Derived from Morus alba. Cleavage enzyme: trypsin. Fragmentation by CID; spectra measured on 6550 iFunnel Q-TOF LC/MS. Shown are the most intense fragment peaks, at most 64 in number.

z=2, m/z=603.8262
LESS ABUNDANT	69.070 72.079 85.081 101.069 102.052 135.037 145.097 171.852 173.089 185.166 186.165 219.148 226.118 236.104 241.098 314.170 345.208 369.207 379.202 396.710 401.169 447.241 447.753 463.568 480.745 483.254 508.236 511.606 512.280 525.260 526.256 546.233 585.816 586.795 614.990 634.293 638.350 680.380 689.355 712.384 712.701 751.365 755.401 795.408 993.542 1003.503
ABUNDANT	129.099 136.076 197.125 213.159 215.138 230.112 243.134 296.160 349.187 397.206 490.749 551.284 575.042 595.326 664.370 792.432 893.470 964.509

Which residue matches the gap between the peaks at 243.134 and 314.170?
Subtraction gives 71.036, which matches the residue mass of alanine (A) (71.037).

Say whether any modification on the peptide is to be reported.
Modifications to report: none.

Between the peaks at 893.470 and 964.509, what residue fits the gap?
Gap: 71.039 | Match: alanine (A) | Residue mass: 71.037

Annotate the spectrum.
349.187: y3
551.284: y5
664.370: y6
792.432: y7
396.710: y7^2
893.470: y8
447.241: y8^2
964.509: y9
243.134: b2
314.170: b3
296.160: b3-H2O
397.206: b4-H2O
525.260: b5-H2O
526.256: b5-NH3
638.350: b6-H2O
215.138: a2
101.069: immonium Q

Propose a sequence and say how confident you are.
EIATQITTAMK (almost certain, 99%)